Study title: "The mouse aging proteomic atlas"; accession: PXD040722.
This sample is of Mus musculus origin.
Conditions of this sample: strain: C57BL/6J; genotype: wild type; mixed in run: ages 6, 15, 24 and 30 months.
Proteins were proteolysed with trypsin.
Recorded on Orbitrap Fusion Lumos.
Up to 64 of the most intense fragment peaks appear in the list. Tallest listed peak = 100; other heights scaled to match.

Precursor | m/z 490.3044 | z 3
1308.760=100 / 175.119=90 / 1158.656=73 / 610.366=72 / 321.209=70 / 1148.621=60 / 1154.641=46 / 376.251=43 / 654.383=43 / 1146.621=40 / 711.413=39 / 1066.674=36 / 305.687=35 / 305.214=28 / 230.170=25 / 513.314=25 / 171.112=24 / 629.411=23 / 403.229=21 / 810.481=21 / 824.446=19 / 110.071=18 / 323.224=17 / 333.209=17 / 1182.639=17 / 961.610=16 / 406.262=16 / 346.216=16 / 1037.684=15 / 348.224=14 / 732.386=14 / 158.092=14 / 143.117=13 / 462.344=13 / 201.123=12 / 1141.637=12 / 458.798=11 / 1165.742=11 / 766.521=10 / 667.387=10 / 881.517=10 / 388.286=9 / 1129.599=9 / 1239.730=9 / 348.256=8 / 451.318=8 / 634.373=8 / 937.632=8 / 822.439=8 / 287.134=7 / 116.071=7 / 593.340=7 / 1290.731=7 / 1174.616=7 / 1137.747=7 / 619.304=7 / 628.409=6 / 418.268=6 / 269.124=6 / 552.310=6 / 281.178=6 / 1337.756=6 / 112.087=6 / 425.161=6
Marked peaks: 175.12: y1 +R, 403.23: y3 +VE, 619.30: y5 +SE, 732.39: y6 +L, 937.63: b3 +(tmtpro)-K(tmtpro)LS, 1066.67: b4 +E, 1165.74: b5 +V, 158.09: y1-NH3, 287.13: y2-NH3, 1137.75: a5, 112.09: imm R-NH3, 305.21: intact tag
Possible peptides:
#1 (tmtpro)-K(tmtpro)LSEVER [0.70]
#2 (tmtpro)-TLDK(tmtpro)VER [0.30]
More than one sequence is compatible with the scan.
Neutral mass: 1467.891 Da